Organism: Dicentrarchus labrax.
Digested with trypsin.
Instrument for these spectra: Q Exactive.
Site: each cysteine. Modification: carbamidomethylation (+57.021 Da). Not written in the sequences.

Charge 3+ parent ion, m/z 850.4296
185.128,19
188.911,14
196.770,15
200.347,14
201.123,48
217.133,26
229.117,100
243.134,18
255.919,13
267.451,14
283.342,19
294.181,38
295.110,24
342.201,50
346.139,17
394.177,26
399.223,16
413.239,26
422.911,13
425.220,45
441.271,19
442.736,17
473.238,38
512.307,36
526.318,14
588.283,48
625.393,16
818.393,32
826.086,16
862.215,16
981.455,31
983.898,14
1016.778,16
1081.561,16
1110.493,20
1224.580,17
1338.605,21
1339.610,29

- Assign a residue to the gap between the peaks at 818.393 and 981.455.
  The observed gap, 163.062, agrees with the residue mass of tyrosine (Y), 163.063.

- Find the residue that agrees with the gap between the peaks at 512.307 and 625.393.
  The peaks are 113.086 apart, matching leucine or isoleucine (L/I) with residue mass 113.084.

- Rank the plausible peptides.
  VEIVAINDPFIDLEYMVYMFK 99%

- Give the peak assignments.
  * 294.18 = y2 +FK
* 425.22 = y3 +M
* 588.28 = y4 +Y
* 818.39 = y6 +MV
* 981.46 = y7 +Y
* 1110.49 = y8 +E
* 1338.61 = y10 +DL
* 229.12 = b2 +VE
* 342.20 = b3 +I
* 441.27 = b4 +V
* 512.31 = b5 +A
* 625.39 = b6 +I
* 1081.56 = b10-NH3
* 201.12 = a2
* 185.13 = internal AI
* 243.13 = internal EI
* 295.11 = internal YM
* 394.18 = internal YMV
* 413.24 = internal EIVA
* 473.24 = internal DPFI
* 1339.61 = y10 isotope

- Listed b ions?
  b2, b3, b4, b5 and b6.

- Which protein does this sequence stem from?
  Glyceraldehyde-3-phosphate dehydrogenase (A0A8C4DCF7), residues 57 to 77 (other genes whose proteins hold it: 8).

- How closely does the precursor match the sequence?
  Theory gives m/z 850.4284; the error is then +1.4 ppm.